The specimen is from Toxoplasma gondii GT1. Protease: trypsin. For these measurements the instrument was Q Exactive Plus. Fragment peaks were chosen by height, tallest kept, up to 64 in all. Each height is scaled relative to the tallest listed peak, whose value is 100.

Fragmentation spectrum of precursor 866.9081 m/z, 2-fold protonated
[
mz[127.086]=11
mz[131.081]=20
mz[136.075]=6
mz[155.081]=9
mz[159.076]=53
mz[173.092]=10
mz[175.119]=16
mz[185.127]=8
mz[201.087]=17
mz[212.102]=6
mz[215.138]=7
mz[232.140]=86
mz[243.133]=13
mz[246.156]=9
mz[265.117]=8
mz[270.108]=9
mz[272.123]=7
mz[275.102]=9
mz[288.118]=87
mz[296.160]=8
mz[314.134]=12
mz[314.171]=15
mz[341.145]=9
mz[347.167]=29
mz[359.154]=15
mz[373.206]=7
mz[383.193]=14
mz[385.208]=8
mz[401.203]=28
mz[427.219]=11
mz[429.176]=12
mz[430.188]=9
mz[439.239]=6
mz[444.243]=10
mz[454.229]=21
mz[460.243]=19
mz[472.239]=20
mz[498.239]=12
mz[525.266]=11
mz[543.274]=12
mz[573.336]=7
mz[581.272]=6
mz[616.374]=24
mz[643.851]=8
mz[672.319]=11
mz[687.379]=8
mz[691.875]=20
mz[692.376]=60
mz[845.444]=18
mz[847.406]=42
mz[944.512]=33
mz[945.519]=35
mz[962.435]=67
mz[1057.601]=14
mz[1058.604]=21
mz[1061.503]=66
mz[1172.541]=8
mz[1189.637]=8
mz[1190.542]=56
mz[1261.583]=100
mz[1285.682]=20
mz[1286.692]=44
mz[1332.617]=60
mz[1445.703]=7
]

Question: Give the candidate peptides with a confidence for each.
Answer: SAELAAEVDC(+57.02)NLLDGR
Estimated probability: 0.90

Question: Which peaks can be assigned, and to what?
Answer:
m/z 175.119: y1 +R
m/z 232.140: y2 +G
m/z 347.167: y3 +D
m/z 573.336: y5 +LL
m/z 687.379: y6 +N
m/z 847.406: y7 +C(+57.02)
m/z 962.435: y8 +D
m/z 1061.503: y9 +V
m/z 1190.542: y10 +E
m/z 1261.583: y11 +A
m/z 1332.617: y12 +A
m/z 1445.703: y13 +L
m/z 159.076: b2 +SA
m/z 288.118: b3 +E
m/z 401.203: b4 +L
m/z 472.239: b5 +A
m/z 543.274: b6 +A
m/z 672.319: b7 +E
m/z 1172.541: y10-H2O
m/z 270.108: b3-H2O
m/z 383.193: b4-H2O
m/z 454.229: b5-H2O
m/z 525.266: b6-H2O
m/z 131.081: a2
m/z 373.206: a4
m/z 444.243: a5
m/z 173.092: int(AE-CO)
m/z 185.127: int(LA)
m/z 201.087: int(AE)
m/z 215.138: int(EL-CO)
m/z 243.133: int(EL)
m/z 272.123: int(AAE)
m/z 296.160: int(AEL-H2O)
m/z 314.171: int(AEL)
m/z 385.208: int(AELA)

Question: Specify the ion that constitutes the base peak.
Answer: m/z 1261.583 is labelled y11, which refers to the last 11 residues (AEVDCNLLDGR), charge 1+.

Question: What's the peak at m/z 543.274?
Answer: Identity of m/z 543.274: b6 - the first 6 residues (SAELAA), charge 1+.